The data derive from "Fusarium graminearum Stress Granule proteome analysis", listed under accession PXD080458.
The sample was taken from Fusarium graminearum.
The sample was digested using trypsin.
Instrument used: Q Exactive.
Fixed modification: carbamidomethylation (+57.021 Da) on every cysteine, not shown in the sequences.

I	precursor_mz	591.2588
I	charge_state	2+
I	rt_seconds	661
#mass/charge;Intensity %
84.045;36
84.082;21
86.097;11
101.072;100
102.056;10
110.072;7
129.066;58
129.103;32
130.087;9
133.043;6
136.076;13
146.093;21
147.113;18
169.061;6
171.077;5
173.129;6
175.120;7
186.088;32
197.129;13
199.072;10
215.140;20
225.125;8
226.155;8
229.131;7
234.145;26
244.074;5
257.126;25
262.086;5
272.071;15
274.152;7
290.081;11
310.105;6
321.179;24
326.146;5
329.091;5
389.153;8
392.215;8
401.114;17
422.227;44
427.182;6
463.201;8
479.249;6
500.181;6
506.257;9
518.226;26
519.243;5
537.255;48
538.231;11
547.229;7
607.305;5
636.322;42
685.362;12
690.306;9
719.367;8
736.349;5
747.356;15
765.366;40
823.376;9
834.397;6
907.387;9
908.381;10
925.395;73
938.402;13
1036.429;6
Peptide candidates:
  AGQCEVDTSSK, firm
Modified residues: only the fixed ones
Theoretical neutral mass: 1180.5030 Da
Intensity explained: 72%
Bond coverage: 9 of 10
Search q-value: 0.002
Protein's organism: Gibberella zeae
Neutral mass: 1180.503 Da
Assigned peaks:
  84.045 imm. E-H2O
  84.082 imm. K-NH3
  101.072 a2
  102.056 imm. E
  129.066 b2
  129.103 y1-H2O
  130.087 y1-NH3
  133.043 imm. C(cam)
  147.113 y1
  186.088 int GQ
  229.131 a3
  234.145 y2
  257.126 b3
  262.086 int CE-CO
  272.071 int CE-H2O
  290.081 int CE
  321.179 y3
  389.153 int CEV
  422.227 y4
  463.201 y8²⁺
  518.226 y9-H2O²⁺
  519.243 y5-H2O
  537.255 y5
  547.229 y10-NH3²⁺
  636.322 y6
  747.356 y7-H2O
  765.366 y7
  907.387 y8-H2O
  908.381 y8-NH3
  925.395 y8
  1036.429 y9-NH3